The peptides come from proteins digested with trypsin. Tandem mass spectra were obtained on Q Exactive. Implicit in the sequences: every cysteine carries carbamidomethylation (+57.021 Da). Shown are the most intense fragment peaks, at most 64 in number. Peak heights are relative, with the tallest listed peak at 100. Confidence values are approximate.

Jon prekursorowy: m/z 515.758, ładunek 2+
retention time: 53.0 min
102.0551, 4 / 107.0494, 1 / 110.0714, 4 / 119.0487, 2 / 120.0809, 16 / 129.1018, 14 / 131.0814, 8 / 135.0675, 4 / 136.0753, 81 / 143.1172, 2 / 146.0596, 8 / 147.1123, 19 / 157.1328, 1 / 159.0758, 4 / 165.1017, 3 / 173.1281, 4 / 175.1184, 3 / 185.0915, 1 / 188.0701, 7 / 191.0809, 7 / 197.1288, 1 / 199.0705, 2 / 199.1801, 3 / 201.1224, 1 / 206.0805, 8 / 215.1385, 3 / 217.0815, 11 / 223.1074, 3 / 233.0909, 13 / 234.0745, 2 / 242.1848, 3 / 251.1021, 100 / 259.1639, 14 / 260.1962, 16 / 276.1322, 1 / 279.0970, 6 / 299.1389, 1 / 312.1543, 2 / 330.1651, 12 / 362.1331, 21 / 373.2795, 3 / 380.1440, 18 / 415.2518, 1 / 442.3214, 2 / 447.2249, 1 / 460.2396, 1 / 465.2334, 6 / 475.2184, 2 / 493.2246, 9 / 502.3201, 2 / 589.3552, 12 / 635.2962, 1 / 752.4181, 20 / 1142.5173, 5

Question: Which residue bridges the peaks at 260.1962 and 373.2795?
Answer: The separation is 113.0833, consistent with leucine or isoleucine (L/I) at residue mass 113.0841.

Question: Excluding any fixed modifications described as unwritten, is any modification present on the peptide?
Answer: No, there is none to report.

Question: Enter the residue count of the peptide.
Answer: It contains 8 residues.

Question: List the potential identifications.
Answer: DYYSEIIK, 99%

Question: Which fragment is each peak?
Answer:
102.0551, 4 [Imm-E] / 107.0494, 1 [?] / 110.0714, 4 [?] / 119.0487, 2 [?] / 120.0809, 16 [?] / 129.1018, 14 [y1-H2O] / 131.0814, 8 [?] / 135.0675, 4 [?] / 136.0753, 81 [Imm-Y] / 143.1172, 2 [?] / 146.0596, 8 [?] / 147.1123, 19 [y1] / 157.1328, 1 [?] / 159.0758, 4 [?] / 165.1017, 3 [?] / 173.1281, 4 [?] / 175.1184, 3 [?] / 185.0915, 1 [?] / 188.0701, 7 [?] / 191.0809, 7 [?] / 197.1288, 1 [?] / 199.0705, 2 [internal SE-H2O] / 199.1801, 3 [?] / 201.1224, 1 [?] / 206.0805, 8 [?] / 215.1385, 3 [?] / 217.0815, 11 [internal SE] / 223.1074, 3 [?] / 233.0909, 13 [?] / 234.0745, 2 [?] / 242.1848, 3 [y2-H2O] / 251.1021, 100 [a2] / 259.1639, 14 [?] / 260.1962, 16 [y2] / 276.1322, 1 [?] / 279.0970, 6 [b2] / 299.1389, 1 [?] / 312.1543, 2 [internal SEI-H2O] / 330.1651, 12 [internal SEI] / 362.1331, 21 [internal YSE-H2O] / 373.2795, 3 [y3] / 380.1440, 18 [internal YSE] / 415.2518, 1 [?] / 442.3214, 2 [?] / 447.2249, 1 [?] / 460.2396, 1 [?] / 465.2334, 6 [?] / 475.2184, 2 [?] / 493.2246, 9 [internal YSEI] / 502.3201, 2 [y4] / 589.3552, 12 [y5] / 635.2962, 1 [?] / 752.4181, 20 [y6] / 1142.5173, 5 [?]